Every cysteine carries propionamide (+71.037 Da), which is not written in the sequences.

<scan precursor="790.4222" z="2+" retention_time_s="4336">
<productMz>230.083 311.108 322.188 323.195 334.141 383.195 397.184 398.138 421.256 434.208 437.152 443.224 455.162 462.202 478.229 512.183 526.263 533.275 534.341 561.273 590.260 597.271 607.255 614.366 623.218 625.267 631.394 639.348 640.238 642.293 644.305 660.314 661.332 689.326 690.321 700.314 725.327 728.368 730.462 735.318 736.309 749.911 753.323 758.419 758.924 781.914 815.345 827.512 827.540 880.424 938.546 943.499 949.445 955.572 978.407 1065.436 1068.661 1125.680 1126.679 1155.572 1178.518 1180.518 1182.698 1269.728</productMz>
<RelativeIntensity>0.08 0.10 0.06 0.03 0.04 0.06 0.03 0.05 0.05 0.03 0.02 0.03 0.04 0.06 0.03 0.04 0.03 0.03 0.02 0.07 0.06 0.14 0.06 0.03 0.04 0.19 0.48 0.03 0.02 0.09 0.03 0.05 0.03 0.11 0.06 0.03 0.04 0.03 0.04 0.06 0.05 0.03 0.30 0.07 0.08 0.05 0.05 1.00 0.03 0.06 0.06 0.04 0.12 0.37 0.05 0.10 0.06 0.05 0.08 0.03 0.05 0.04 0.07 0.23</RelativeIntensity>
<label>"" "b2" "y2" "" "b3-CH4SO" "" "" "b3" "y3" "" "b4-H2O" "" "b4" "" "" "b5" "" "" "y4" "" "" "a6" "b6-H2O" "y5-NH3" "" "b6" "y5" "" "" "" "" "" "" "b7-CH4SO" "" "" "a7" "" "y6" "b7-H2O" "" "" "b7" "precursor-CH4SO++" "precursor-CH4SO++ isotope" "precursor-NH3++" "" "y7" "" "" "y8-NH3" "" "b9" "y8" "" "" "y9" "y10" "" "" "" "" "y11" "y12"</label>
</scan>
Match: YM[+15.9949]SGGLQPVPIVFR [confident]
Mods: oxidation on M2
Elemental formula: C73H114N18O19S
Precursor mass error: +4.4 ppm
Cleavages seen: 11 of 13
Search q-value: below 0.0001
Source protein: Pyruvate dehydrogenase E1 component subunit beta, mitochondrial (PDHB, P11177)
Position in protein: 132-145
Protein's organism: Homo sapiens
Neutral mass: 1578.830 Da
Cleavage: one end was not made by the enzyme

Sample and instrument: Material from Homo sapiens was analysed. Protease for the digest: trypsin. The instrument in this experiment was timsTOF Pro.